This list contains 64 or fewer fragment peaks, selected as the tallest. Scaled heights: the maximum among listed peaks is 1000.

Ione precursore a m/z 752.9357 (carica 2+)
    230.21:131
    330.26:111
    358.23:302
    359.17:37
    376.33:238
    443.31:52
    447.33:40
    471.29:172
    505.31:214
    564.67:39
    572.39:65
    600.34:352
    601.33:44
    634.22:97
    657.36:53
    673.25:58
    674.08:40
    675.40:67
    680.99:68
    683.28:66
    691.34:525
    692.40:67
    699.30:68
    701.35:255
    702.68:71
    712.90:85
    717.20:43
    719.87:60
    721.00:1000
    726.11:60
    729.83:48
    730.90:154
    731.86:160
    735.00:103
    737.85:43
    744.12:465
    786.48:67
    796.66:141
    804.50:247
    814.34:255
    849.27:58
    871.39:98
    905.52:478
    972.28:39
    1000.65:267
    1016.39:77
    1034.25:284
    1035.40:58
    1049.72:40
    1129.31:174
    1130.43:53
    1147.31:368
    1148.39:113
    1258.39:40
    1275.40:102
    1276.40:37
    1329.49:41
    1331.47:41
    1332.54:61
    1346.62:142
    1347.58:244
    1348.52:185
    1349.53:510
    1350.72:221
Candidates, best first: {"[TMT6plex]-QEITEGELK[TMT6plex]": "probable, 95%"}
Modified residues: a TMT 6/10/11-plex tag on the N-terminus and a TMT 6/10/11-plex tag on K9
Molecular formula: C60[13C]8H115N13[15N]2O22
Theoretical neutral mass: 1503.8550 Da
Share of listed intensity explained: 33%
Protein: Ras-responsive element-binding protein 1 (RREB1, Q92766)
Location: 616-624
Species: Homo sapiens
Ions assigned: 905.52 = y(6), 744.12 = prec-H2O 2+, 600.34 = b(3), 358.23 = b(1), 1000.65 = y(7)-H2O, 701.35 = b(4), 804.50 = y(5), 376.33 = y(1), 471.29 = y(2)-H2O, 330.26 = a(1), 1016.39 = b(7), 675.40 = y(4), 786.48 = y(5)-H2O, 572.39 = a(3), 657.36 = y(4)-H2O

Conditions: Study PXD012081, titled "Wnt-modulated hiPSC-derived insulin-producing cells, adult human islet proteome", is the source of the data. Species sampled: Homo sapiens. Conditions of this sample: run type: fraction series; material: hiPSC-derived pancreatic endocrine cells and adult pancreatic islets (mixed in TMT pool); extract: basic pH reversed-phase peptide fraction. Cleavage enzyme: trypsin. Data were collected with CID fragmentation on Orbitrap Fusion. Fragment masses are of low resolution, good to about 0.5 m/z.